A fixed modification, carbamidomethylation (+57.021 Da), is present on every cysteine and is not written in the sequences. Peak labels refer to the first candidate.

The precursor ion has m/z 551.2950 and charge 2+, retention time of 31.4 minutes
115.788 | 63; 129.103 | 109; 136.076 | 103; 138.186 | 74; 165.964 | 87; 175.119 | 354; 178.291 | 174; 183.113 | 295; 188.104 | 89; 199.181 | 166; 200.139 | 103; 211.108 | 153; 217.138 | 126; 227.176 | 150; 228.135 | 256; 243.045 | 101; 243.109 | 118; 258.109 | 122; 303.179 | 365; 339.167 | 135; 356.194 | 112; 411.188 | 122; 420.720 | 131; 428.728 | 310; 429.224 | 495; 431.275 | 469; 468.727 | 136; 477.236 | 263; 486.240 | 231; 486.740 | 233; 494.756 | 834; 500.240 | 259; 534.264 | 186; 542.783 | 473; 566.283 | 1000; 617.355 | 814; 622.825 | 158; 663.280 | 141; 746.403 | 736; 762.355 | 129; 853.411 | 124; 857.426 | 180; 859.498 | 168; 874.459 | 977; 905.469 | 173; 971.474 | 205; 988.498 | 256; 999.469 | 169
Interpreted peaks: 175.12 -> y1 +R, 303.18 -> y2 +Q, 431.28 -> y3 +K, 617.36 -> y4 +W, 746.40 -> y5 +E, 874.46 -> y6 +Q, 988.50 -> y7 +N, 494.76 -> y7(2+), 228.14 -> b2 +LN, 356.19 -> b3 +Q, 857.43 -> y6-NH3, 428.73 -> y6-H2O(2+), 429.22 -> y6-NH3(2+), 971.47 -> y7-NH3, 486.24 -> y7-NH3(2+), 211.11 -> b2-NH3, 339.17 -> b3-NH3, 200.14 -> a2, 542.78 -> parent-NH3(2+), 243.11 -> int. NQ, 258.11 -> int. QE, 486.74 -> y7-NH3(2+) iso1
Candidate peptides:
  LNQEWKQR	near certain
Modified residues: none
Share of listed intensity explained: 63%
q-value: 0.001
Protein's organism: Homo sapiens
Order not fixed by the main ion series: none

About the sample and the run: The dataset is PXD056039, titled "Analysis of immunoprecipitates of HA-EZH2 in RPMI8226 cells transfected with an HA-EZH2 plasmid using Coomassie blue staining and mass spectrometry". Taxon: Homo sapiens. The sample: strain: RPMI8226; material: myeloma cell line immunoprecipitate; genotype: transfected with HA-EZH2 plasmid; treatment: anti-HA immunoprecipitation (bait HA-EZH2); extract: anti-HA immunoprecipitate, SDS-PAGE gel band, trypsin digest. The enzyme used for digestion was trypsin. Fragmentation: HCD; instrument: LTQ Orbitrap.